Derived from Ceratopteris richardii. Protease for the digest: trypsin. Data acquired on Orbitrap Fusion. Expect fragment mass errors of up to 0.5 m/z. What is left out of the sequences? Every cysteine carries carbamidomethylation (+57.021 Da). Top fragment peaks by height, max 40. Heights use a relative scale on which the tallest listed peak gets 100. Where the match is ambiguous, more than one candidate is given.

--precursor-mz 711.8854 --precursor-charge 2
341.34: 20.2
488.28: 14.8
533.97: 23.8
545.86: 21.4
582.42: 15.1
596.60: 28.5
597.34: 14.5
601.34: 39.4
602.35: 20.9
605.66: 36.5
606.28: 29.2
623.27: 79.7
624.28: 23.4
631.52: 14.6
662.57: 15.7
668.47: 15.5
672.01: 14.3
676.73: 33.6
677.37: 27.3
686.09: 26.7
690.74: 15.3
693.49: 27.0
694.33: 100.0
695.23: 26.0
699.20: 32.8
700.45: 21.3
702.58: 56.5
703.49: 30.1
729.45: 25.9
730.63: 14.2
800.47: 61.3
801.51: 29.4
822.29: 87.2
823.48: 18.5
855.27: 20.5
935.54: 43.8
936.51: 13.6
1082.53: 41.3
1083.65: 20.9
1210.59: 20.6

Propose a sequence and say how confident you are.
  VIQFIQAPEYSK (99%)

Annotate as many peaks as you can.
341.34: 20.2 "b3"
488.28: 14.8 "b4"
533.97: 23.8 "?"
545.86: 21.4 "?"
582.42: 15.1 "?"
596.60: 28.5 "?"
597.34: 14.5 "?"
601.34: 39.4 "b5"
602.35: 20.9 "?"
605.66: 36.5 "y10++"
606.28: 29.2 "?"
623.27: 79.7 "y5"
624.28: 23.4 "y5 iso1"
631.52: 14.6 "?"
662.57: 15.7 "y11++"
668.47: 15.5 "?"
672.01: 14.3 "?"
676.73: 33.6 "?"
677.37: 27.3 "y6-NH3"
686.09: 26.7 "?"
690.74: 15.3 "?"
693.49: 27.0 "?"
694.33: 100.0 "y6"
695.23: 26.0 "y6 iso1"
699.20: 32.8 "?"
700.45: 21.3 "?"
702.58: 56.5 "precursor-H2O++"
703.49: 30.1 "?"
729.45: 25.9 "b6"
730.63: 14.2 "b6 iso1"
800.47: 61.3 "b7"
801.51: 29.4 "b7 iso1"
822.29: 87.2 "y7"
823.48: 18.5 "y7 iso1"
855.27: 20.5 "?"
935.54: 43.8 "y8"
936.51: 13.6 "y8 iso1"
1082.53: 41.3 "y9"
1083.65: 20.9 "y9 iso1"
1210.59: 20.6 "y10"